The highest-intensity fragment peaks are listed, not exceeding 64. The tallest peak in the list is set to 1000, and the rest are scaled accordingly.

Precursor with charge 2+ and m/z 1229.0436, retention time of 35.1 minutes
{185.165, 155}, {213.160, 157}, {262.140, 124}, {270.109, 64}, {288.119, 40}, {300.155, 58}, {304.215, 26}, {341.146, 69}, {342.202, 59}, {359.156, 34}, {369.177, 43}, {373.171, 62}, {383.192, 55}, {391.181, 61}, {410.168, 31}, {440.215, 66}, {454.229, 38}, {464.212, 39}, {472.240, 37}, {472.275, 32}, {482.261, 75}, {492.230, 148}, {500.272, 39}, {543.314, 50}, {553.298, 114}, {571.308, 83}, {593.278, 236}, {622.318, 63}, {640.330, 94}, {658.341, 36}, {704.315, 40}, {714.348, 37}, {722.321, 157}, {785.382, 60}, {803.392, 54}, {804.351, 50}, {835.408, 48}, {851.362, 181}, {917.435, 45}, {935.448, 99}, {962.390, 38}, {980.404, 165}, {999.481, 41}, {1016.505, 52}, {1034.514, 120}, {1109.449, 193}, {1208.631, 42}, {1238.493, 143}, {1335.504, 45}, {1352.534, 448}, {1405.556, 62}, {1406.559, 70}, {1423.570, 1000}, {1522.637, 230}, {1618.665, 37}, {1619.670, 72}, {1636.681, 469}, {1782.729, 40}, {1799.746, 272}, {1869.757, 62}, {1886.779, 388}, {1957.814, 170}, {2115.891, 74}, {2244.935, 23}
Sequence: VLEGTASYNVANEEEEETTEDK, 0.99
Mods: none
Calculated monoisotopic mass: 2456.0715 Da
Share of listed intensity explained: 90%
From protein: Type I site-specific deoxyribonuclease chain R (sll8049, Q6ZE43)
Species: Synechocystis sp.
Fragment annotation: [(185.165, "a2+"), (213.160, "b2+"), (262.140, "y2+"), (270.109, "int EGT-H2O"), (288.119, "int EGT"), (300.155, "int LEG"), (342.202, "b3+"), (359.156, "int EGTA"), (373.171, "y3-H2O+"), (391.181, "y3+"), (464.212, "int SYNV"), (472.275, "a5+"), (482.261, "b5-H2O+"), (492.230, "y4+"), (500.272, "b5+"), (543.314, "a6+"), (553.298, "b6-H2O+"), (571.308, "b6+"), (593.278, "y5+"), (640.330, "b7-H2O+"), (658.341, "b7+"), (704.315, "y6-H2O+"), (722.321, "y6+"), (803.392, "b8-H2O+"), (851.362, "y7+"), (917.435, "b9-H2O+"), (935.448, "b9+"), (962.390, "y8-H2O+"), (980.404, "y8+"), (1016.505, "b10-H2O+"), (1034.514, "b10+"), (1109.449, "y9+"), (1238.493, "y10+"), (1335.504, "y11-NH3+"), (1352.534, "y11+"), (1405.556, "y12-H2O+"), (1406.559, "y12-H2O+ isotope"), (1423.570, "y12+"), (1522.637, "y13+"), (1618.665, "y14-H2O+"), (1619.670, "y14-NH3+"), (1636.681, "y14+"), (1782.729, "y15-NH3+"), (1799.746, "y15+"), (1869.757, "y16-NH3+"), (1886.779, "y16+"), (1957.814, "y17+"), (2115.891, "y19+"), (2244.935, "y20+")]

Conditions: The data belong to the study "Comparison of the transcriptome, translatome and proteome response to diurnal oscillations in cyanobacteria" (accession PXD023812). Sample origin: Synechocystis sp. PCC 6803 substr. GT-I. Experimental condition: strain: PCC 6803 substrain GT-I; material: cells; medium: BG-11; setting: turbidostat photobioreactor, artificial day-night light regime, 7% CO2. Protease used: trypsin. The peptide ions were fragmented by HCD; the mass spectrometer was Q Exactive HF.